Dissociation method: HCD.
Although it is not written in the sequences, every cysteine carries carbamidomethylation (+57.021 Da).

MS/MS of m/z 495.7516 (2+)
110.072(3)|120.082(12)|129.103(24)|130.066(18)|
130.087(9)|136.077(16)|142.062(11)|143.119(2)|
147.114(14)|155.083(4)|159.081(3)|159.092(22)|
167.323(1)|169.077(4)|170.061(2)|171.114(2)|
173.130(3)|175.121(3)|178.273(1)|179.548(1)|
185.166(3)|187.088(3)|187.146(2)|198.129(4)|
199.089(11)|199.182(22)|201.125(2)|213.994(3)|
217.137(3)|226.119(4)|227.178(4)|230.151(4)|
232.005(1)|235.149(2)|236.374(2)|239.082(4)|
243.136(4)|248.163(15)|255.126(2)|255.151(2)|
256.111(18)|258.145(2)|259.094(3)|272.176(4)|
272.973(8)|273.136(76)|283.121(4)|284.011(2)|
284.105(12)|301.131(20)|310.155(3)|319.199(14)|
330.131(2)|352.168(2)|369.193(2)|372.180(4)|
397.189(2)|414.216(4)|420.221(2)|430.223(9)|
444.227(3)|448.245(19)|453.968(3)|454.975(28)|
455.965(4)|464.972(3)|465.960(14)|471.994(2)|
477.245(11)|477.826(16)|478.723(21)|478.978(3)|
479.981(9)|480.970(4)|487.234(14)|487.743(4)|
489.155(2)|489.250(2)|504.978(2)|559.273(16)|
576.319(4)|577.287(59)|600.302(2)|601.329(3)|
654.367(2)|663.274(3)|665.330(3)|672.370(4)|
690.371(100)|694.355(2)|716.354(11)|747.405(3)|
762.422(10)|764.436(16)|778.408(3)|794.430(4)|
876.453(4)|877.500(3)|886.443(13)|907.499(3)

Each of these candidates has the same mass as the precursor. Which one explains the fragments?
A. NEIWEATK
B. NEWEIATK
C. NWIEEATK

C - NWIEEATK.

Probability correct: 0.99
Fragment assignments: 690.371: y6, 273.136: a2, 577.287: y5, 129.103: y1-H2O, 159.092: W immonium, 301.131: b2, 448.245: y4, 559.273: y5-H2O, 248.163: y2, 487.234: p-NH3 2+, 319.199: y3, 147.114: y1, 284.105: b2-NH3, 130.087: y1-NH3, 414.216: b3, 283.121: b2-H2O, 243.136: internal IE, 230.151: y2-H2O, 876.453: y7, 372.180: internal IEE, 259.094: internal EE, 397.189: b3-NH3, 330.131: internal EEA